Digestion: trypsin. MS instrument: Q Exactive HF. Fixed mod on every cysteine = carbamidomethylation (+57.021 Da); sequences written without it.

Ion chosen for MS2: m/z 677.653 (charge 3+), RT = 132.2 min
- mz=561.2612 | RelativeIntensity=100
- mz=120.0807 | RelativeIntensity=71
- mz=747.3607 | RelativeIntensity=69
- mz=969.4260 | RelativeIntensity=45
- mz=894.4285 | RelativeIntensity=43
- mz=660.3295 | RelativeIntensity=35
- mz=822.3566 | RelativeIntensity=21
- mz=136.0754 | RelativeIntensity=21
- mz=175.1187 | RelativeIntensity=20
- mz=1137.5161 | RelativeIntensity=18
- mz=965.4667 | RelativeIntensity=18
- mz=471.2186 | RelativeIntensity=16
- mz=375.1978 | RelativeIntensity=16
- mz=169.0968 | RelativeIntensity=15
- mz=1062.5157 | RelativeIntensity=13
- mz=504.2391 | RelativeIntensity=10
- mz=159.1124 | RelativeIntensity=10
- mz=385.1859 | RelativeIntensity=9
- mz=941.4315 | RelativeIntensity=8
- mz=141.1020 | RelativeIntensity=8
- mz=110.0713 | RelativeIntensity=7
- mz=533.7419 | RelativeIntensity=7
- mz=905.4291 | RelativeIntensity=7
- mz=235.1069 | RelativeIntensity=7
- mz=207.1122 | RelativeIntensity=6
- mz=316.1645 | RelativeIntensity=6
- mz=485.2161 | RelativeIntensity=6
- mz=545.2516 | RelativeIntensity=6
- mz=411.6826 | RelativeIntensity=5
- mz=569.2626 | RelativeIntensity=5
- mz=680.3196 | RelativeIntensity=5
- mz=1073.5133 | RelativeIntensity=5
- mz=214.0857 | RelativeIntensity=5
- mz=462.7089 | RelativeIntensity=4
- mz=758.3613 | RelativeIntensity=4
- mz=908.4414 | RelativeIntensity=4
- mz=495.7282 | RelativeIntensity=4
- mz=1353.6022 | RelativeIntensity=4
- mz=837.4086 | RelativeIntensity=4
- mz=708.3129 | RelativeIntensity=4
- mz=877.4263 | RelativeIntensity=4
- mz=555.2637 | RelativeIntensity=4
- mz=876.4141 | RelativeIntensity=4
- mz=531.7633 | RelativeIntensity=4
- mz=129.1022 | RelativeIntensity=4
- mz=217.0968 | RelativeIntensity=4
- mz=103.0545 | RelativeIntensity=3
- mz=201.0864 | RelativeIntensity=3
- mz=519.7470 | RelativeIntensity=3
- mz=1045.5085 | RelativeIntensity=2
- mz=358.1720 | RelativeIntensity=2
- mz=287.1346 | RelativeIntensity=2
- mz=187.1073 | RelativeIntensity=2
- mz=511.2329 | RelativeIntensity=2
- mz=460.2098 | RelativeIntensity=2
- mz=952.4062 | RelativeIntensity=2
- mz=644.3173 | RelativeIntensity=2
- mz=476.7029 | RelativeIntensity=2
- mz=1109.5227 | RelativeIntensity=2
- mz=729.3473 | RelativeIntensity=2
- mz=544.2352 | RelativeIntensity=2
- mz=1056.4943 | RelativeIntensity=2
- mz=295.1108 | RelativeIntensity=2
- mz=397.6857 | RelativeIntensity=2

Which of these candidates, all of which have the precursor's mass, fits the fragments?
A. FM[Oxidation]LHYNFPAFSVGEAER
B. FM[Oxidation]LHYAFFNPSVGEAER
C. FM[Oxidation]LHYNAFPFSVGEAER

FM[Oxidation]LHYNFPAFSVGEAER, candidate A. Matched b and y ions by option: 20 for A, 9 for B and 14 for C.

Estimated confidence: near certain, 99%
Peak identities: 561.2612 [y5] | 120.0807 [immonium F] | 747.3607 [y7] | 969.4260 [b7] | 894.4285 [y8] | 660.3295 [y6] | 822.3566 [b6] | 136.0754 [immonium Y] | 175.1187 [y1] | 1137.5161 [b9] | 965.4667 [y9] | 375.1978 [y3] | 169.0968 [int(PA)] | 1062.5157 [y10] | 504.2391 [y4] | 159.1124 [int(SV-CO)] | 941.4315 [a7] | 141.1020 [int(PA-CO)] | 110.0713 [immonium H] | 533.7419 [b8 2+] | 905.4291 [b7-CH4SO] | 235.1069 [int(FS)] | 207.1122 [int(FS-CO)] | 316.1645 [int(FPA)] | 485.2161 [b7 2+] | 545.2516 [b4] | 411.6826 [b6 2+] | 569.2626 [b9 2+] | 680.3196 [a5] | 1073.5133 [b9-CH4SO] | 758.3613 [b6-CH4SO] | 1353.6022 [b11-H2O] | 708.3129 [b5] | 876.4141 [y8-H2O] | 531.7633 [y10 2+] | 217.0968 [int(FS-H2O)] | 201.0864 [int(EA)] | 358.1720 [y3-NH3] | 287.1346 [y2-NH3] | 187.1073 [int(SV)] | 952.4062 [b7-NH3] | 644.3173 [b5-CH4SO] | 476.7029 [b7-NH3 2+] | 1109.5227 [a9] | 729.3473 [y7-H2O] | 544.2352 [y5-NH3] | 295.1108 [b2]